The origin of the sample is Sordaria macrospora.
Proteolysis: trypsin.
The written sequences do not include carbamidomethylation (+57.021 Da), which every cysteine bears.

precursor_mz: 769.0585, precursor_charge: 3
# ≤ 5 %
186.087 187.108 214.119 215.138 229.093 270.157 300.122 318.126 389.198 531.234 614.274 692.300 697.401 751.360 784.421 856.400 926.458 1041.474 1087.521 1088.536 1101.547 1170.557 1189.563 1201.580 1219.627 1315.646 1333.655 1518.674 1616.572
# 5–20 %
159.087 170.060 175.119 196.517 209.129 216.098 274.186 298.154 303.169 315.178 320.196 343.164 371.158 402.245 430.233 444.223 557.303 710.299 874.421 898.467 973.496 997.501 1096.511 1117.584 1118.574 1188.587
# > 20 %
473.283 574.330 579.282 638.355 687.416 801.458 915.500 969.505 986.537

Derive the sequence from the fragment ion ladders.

The precursor, m/z 769.0585 with charge state 3+, has neutral mass 2304.154 Da.

With water plus a proton (19.018) as the starting point, the y ladder from the C-terminus reads:
y1 175.119: +156.101 = R
y2 274.186: +99.067 = V
y3 402.245: +128.059 = Q
y4 473.283: +71.038 = A
y5 574.330: +101.047 = T
y6 687.416: +113.086 = L/I
y7 801.458: +114.042 = N
y8 915.500: +114.042 = N
y9 986.537: +71.037 = A
y10 1117.584: +131.047 = M
Last y -> MH+ (whole peptide): 1187.58 = a gap of unknown composition

Reading from the N-terminal end, the b series starts at a proton (1.007):
b2 315.178: +314.171 = perhaps K + W (order unknown)
b3 444.223: +129.045 = E
b4 557.303: +113.080 = L/I
b(n) 874.421: +317.118 = perhaps M + W (order unknown)
b(n) 973.496: +99.075 = V
b(n) 1188.587: +215.091 = perhaps N + T, or Q + S (order unknown)

Reading, N- to C-terminus: [314.171]EL[317.118]V[215.091]MANNLTAQVR (unresolved stretches are given as masses). Mass does not tell L from I, so L stands for either.

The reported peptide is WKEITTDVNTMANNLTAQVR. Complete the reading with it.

The gap of 314.171 is WK, calculated 314.174.
The gap of 317.118 is TTD, calculated 317.122.
The gap of 215.091 is NT, calculated 215.091.
Whole peptide: calculated 2304.153 Da, measured 2304.154.

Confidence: 99%
Peak identities: y5 (574.330), y9 (986.537), y8 (915.500), y6 (687.416), y4 (473.283), y7 (801.458), y9-NH3 (969.505), y10 (1117.584), y8-NH3 (898.467), b2-NH3 (298.154), y1 (175.119), y3 (402.245), b7 (874.421), b2 (315.178), b4 (557.303), y2 (274.186), b3 (444.223), b8 (973.496), int. NT (216.098), b10 (1188.587), y7-NH3 (784.421), int. NN (229.093), y12-NH3 (1315.646), int. TTD (318.126), int. IT (215.138), int. AN (186.087), int. VN (214.119)